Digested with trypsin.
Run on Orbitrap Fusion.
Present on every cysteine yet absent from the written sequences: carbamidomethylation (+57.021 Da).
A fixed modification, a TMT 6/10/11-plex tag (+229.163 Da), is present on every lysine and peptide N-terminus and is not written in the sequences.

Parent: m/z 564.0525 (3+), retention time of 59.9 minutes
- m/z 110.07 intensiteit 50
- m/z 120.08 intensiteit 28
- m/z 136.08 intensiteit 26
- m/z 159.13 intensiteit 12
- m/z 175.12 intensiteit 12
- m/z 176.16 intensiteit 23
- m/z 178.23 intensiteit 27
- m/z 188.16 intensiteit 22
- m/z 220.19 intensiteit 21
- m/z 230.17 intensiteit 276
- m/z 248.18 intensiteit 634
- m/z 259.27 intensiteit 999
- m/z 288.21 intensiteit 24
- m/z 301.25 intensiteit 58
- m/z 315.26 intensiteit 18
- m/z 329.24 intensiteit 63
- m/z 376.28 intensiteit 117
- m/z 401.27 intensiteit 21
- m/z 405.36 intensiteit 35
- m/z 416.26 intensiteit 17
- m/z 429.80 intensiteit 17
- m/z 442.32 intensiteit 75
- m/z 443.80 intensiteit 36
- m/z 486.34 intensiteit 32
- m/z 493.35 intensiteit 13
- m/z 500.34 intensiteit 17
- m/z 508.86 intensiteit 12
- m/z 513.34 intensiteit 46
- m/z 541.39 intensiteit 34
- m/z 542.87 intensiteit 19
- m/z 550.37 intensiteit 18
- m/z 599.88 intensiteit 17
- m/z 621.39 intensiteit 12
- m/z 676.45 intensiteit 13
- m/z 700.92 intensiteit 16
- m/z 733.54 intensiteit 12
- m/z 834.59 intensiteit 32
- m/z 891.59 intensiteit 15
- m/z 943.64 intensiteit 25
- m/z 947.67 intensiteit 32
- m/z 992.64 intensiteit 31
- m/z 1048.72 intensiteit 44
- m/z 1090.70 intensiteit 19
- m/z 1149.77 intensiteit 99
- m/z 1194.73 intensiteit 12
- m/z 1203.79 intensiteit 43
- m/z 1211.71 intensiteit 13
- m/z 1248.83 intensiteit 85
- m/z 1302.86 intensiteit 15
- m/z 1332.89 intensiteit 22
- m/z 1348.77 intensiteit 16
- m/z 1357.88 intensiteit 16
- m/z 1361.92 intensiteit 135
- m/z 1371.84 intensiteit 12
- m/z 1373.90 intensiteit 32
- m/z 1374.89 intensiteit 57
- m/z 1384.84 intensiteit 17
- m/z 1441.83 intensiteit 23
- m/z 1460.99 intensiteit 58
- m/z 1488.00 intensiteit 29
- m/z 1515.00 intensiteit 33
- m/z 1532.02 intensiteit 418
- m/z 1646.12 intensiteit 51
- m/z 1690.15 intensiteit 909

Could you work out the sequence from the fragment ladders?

Precursor m/z = 564.0525, charge = 3+, neutral mass = 1689.136 Da.

The y-ion series, read from the C-terminus, with a start of 19.018 (water plus a proton):
y1 376.28: +357.26 = K(+229.16)
y2 733.54: +357.26 = K(+229.16)
y3 834.59: +101.05 = T
y4 947.67: +113.08 = L/I
y5 1048.72: +101.05 = T
y6 1149.77: +101.05 = T
y7 1248.83: +99.06 = V
y8 1361.92: +113.09 = L/I
Final y -> MH+: 328.22 = V with the terminal +229.16

b series read N-terminus first; origin at a proton (1.007):
b1 329.24: +328.23 = V with the terminal +229.16
b2 442.32: +113.08 = L/I
b3 541.39: +99.07 = V

Peptide: VLVTTLTKK | calculated mass: 1689.137 Da. The mass differences alone cannot distinguish L from I.

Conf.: 0.99
Fragment annotation:
230.17 → whole tag
301.25 → a1
329.24 → b1
376.28 → y1
442.32 → b2
541.39 → b3
733.54 → y2
834.59 → y3
947.67 → y4
1048.72 → y5
1149.77 → y6
1248.83 → y7
1361.92 → y8
1690.15 → precursor